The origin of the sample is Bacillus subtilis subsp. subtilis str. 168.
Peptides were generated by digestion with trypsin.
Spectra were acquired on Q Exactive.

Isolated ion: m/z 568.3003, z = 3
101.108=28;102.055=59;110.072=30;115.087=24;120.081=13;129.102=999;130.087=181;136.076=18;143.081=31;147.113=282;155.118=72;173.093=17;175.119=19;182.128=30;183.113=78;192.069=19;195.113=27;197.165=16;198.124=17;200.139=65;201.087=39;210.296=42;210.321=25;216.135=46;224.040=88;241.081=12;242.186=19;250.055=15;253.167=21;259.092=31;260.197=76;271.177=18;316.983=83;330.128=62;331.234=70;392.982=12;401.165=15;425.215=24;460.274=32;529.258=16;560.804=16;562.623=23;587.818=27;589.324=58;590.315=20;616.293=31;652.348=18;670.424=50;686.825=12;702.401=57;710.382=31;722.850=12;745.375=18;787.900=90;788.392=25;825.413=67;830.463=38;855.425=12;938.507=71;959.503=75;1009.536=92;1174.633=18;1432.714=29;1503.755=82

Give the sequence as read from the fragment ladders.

The neutral mass of the precursor (m/z 568.3003, 3+) is 1701.879 Da.

The y ions, taken from the C-terminus, build up from water plus a proton (19.018):
y1 147.113: +128.095 = K
y2 260.197: +113.084 = L/I
y3 331.234: +71.037 = A
y4 460.274: +129.040 = E
y5 589.324: +129.050 = E
y6 702.401: +113.077 = L/I
y7 830.463: +128.062 = Q
y8 959.503: +129.040 = E
y10 1174.633: +215.130 = a gap (could be K + S, in either order)
y12 1432.714: +258.081 = tentatively E + E
y13 1503.755: +71.041 = A
Whole peptide (MH+) minus the last y ion: 199.13 = a gap (could be A + K, in either order)

The b ladder begins at 1.007 (a proton) and is read from the N-terminus:
b2 200.139: +199.132 = a gap (could be A + K, in either order)
b3 271.177: +71.038 = A
b5 529.258: +258.081 = tentatively E + E
b6 616.293: +87.035 = S

The complement of y 959.503 lies 128.10 from b 616.293: K

Result: [gap 199.132]A[gap 258.081]SKEQLEEALK, incomplete where a mass is shown. Any L could be I.

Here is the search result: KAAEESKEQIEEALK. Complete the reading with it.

199.132 = KA (calculated 199.132)
258.081 = EE (calculated 258.085)
Peptide mass: 1701.878 Da (calculated).

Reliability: 99%
Fragment matches: a1 = 101.108, immonium E = 102.055, y1-H2O = 129.102, y1-NH3 = 130.087, y1 = 147.113, b2-H2O = 182.128, b2-NH3 = 183.113, b2 = 200.139, y2-H2O = 242.186, b3-H2O = 253.167, y2 = 260.197, b3 = 271.177, int AEE = 330.128, y3 = 331.234, int AAEE = 401.165, y4 = 460.274, b5 = 529.258, parent-NH3³⁺ = 562.623, y10²⁺ = 587.818, y5 = 589.324, b6 = 616.293, y11²⁺ = 652.348, y6 = 702.401, y14²⁺ = 787.900, y7 = 830.463, b8-H2O = 855.425, y8 = 959.503, y10 = 1174.633, y12 = 1432.714, y13 = 1503.755